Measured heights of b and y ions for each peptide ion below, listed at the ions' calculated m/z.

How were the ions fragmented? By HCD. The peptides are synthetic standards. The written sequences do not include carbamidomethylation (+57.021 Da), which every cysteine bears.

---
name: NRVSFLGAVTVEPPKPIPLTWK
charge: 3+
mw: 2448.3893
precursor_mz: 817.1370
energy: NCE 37
mz_values: [845.4628,644.3766,1273.6899,854.5134,147.1128,1176.7140,333.1921,774.4257,588.8606,1045.5789,434.2398,944.5312,523.2931,717.4042,423.2350,1079.6611,604.3202,1144.6473,982.6084,387.7165]
intensity_values: [100,88,66,63,56,53,42,41,40,35,33,32,31,25,24,23,18,14,12,9]
label: ["b8","y5","b12","y7","y1","y10","y2","b7","y10²⁺","b10","y3","b9","b10²⁺","b6","b8²⁺","y9","b5","b11","y8","b7²⁺"]

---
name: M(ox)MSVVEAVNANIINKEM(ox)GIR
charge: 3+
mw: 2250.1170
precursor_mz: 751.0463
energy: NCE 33
mz_values: [279.0832,893.9777,844.4434,863.4404,976.5244,987.0278,175.1190,366.1152,744.4036,779.9221,694.8694,1203.6514,345.2245,1388.7314,621.3025,1274.6885,749.3975,492.2599,465.1836]
intensity_values: [100,71,65,56,54,52,44,35,25,24,22,18,14,12,10,10,9,8,8]
label: ["b2","y16²⁺","y15²⁺","y7","y8","y18²⁺","y1","b3","y13²⁺","y14²⁺","y12²⁺","y10","y3","y12","y5","y11","y6","y4","b4"]

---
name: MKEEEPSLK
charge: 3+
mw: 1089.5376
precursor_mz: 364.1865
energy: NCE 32
mz_values: [147.1128,444.2816,347.2289,222.6445,260.1969,389.1853,260.1427,518.2279,831.4094,702.3668,480.2558,259.6176,647.2705,416.1813,573.3243]
intensity_values: [100,74,59,39,35,12,8,7,6,6,4,3,3,2,2]
label: ["y1","y4","y3","y4²⁺","y2","b3","b2","b4","y7","y6","y8²⁺","b4²⁺","b5","b7²⁺","y5"]

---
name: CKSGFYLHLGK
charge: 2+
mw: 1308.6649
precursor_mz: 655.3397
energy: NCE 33
mz_values: [1021.5466,147.1128,204.1343,289.1329,454.2773,317.2183,934.5145,856.4022,497.2342,376.1649,730.4246,993.4611,567.3613,575.3244,1106.5452,553.7762,743.3181,877.4930,582.2869,580.2548,433.1864]
intensity_values: [100,83,58,56,53,47,30,26,24,21,18,17,15,13,13,10,8,7,6,4,3]
label: ["y9","y1","y2","b2","y4","y3","y8","b7","b8²⁺","b3","y6","b8","y5","y10²⁺","b9","b9²⁺","b6","y7","b10²⁺","b5","b4"]

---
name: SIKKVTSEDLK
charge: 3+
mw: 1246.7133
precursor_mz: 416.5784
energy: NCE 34
mz_values: [260.1969,147.1128,692.3461,591.2985,791.4146,524.3058,919.5095,201.1234,457.3133,494.7691,504.2664,375.2238,556.3817,460.2584,657.4294,329.2183]
intensity_values: [100,75,37,35,29,24,22,21,19,16,14,14,9,6,4,4]
label: ["y2","y1","y6","y5","y7","y9²⁺","y8","b2","b4","b9²⁺","y4","y3","b5","y8²⁺","b6","b3"]

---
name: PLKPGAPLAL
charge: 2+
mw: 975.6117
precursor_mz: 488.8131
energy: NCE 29
mz_values: [423.2658,132.1019,387.7473,203.1390,774.4872,331.2052,564.3504,211.1441,766.4822,638.3872,845.5244,413.2758,339.2391,879.5662,661.4032]
intensity_values: [100,78,68,59,59,55,54,45,44,40,37,24,22,19,6]
label: ["b9²⁺","y1","b8²⁺","y2","b8","b7²⁺","b6","b2","y8","y7","b9","y4","b3","y9","b7"]

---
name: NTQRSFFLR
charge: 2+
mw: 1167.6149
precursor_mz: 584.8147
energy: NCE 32
mz_values: [175.1190,669.3719,881.4265,994.5105,413.2401,734.3580,288.2030,582.3398,216.0979,435.2714,500.2576,477.2694,527.7933]
intensity_values: [100,40,35,31,25,17,11,10,10,7,6,6,5]
label: ["y1","y5","b7","b8","y6²⁺","b6","y2","y4","b2","y3","b4","y7²⁺","y8²⁺"]

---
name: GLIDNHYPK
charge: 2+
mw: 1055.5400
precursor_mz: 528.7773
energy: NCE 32
mz_values: [443.7245,244.1656,773.3577,171.1128,886.4418,147.1128,407.2289,658.3307,813.3890,650.3256,500.2665,387.1825,544.2878,284.1969]
intensity_values: [100,79,75,60,53,52,27,24,18,17,16,14,8,7]
label: ["y7²⁺","y2","y6","b2","y7","y1","y3","y5","b7","b6","y8²⁺","y6²⁺","y4","b3"]

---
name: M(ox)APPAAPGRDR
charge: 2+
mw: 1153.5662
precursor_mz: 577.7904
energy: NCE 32
mz_values: [468.7541,175.1190,420.2278,839.4482,980.4619,600.3212,936.5010,219.0798,504.2727,316.1326,671.3583,555.2595,742.3954,290.1459,371.7014,336.1828,484.2224,413.1853,300.6642]
intensity_values: [100,18,9,9,8,8,8,6,6,4,3,2,1,1,1,1,1,1,1]
label: ["y9²⁺","y1","y8²⁺","y8","b10","y5","y9","b2","y10²⁺","b3","y6","b6","y7","y2","y7²⁺","y6²⁺","b5","b4","y5²⁺"]

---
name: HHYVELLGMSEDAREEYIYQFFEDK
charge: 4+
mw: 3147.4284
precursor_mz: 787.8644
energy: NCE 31
mz_values: [779.3835,1128.9913,949.4890,1034.9603,976.4411,390.1954,147.1128,475.2481,538.2507,685.3192,813.3777,869.4096,1030.4625,262.1397,275.1251,948.9309,333.6534,892.4676,1089.5251,991.4443,1100.4806,391.1823,446.7374,537.2568,438.1884]
intensity_values: [100,58,51,35,30,29,29,29,27,26,22,22,21,21,19,19,18,16,14,14,14,13,12,11,9]
label: ["b6","y18²⁺","b8","y16²⁺","y7","b6²⁺","y1","b8²⁺","y4","y5","y6","y13²⁺","b17²⁺","y2","b2","b16²⁺","b5²⁺","b7","y8","y15²⁺","y17²⁺","y3","b7²⁺","b4","b3"]

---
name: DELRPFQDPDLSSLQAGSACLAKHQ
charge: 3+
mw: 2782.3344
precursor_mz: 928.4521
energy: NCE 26
mz_values: [971.4727,1042.5099,1001.4687,284.1353,891.9438,147.0764,663.8199,1213.5483,486.2400,1170.5684,906.9418,871.4232,914.4512,514.2620,607.2778,886.4418,642.3299,807.3939,827.4193,707.3359,756.3821,521.7585,412.2303,785.9039,685.8459,750.8519,729.3619,585.7878,483.2674,1326.6324,596.3515,935.4525,1283.6525,843.4174,457.7293,414.2133,378.6947]
intensity_values: [100,84,73,63,61,60,42,38,35,35,35,34,34,34,33,26,26,24,23,23,23,21,20,19,19,18,17,17,16,14,13,9,8,8,7,6,6]
label: ["y9","y10","b8","y2","y17²⁺","y1","b11²⁺","b10","y9²⁺","y11","b16²⁺","b15²⁺","y8","b4","b10²⁺","b7","y12²⁺","b14²⁺","y7","b12²⁺","y6","y10²⁺","y3","y15²⁺","y13²⁺","b13²⁺","y14²⁺","y11²⁺","y4","b11","y5","b17²⁺","y12","y16²⁺","y8²⁺","y7²⁺","y6²⁺"]

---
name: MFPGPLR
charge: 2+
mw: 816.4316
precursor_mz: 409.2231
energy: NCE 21
mz_values: [270.1686,539.3300,279.1162,442.2773,343.7029,686.3984,385.2558,175.1190,376.1689]
intensity_values: [100,99,22,5,4,3,2,1,1]
label: ["y5²⁺","y5","b2","y4","y6²⁺","y6","y3","y1","b3"]